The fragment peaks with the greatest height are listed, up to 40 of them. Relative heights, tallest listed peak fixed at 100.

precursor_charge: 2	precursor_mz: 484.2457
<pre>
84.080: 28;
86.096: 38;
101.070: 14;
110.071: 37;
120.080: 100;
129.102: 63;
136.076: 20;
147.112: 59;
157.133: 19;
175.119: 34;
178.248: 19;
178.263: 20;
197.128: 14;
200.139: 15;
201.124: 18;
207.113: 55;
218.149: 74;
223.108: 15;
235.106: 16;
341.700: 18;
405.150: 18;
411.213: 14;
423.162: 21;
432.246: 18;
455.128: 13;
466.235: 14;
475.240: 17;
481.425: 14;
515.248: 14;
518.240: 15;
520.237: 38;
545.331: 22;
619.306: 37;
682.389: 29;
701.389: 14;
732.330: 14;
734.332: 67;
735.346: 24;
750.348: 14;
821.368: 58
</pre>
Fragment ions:
- 218.149: y2
- 129.102: y1-H2O
- 147.112: y1
- 821.368: b7
- 86.096: immonium L/I
- 110.071: immonium H
- 682.389: y6
- 84.080: immonium K-NH3
- 545.331: y5
- 423.162: b3
- 201.124: y2-NH3
- 432.246: y4
- 341.700: y6^2+
- 405.150: b3-H2O
- 475.240: precursor-H2O^2+
- 200.139: y2-H2O
- 518.240: b4-H2O
- 732.330: b6-H2O
- 750.348: b6
Putative IDs:
1. [+42.0106]-NEHIVDAK 80%
Measured neutral mass: 966.477 Da

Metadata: Yeast (Saccharomyces cerevisiae) strains expressing HA-tagged Tom40 or a Tom40-18 variant were compared with a pdr5-deletion strain carrying the empty p426-ADH vector, four replicates each. The design likely probes proteins associated with the mitochondrial outer membrane translocase Tom40. Peptides were generated by digestion with trypsin. Fragmentation: HCD.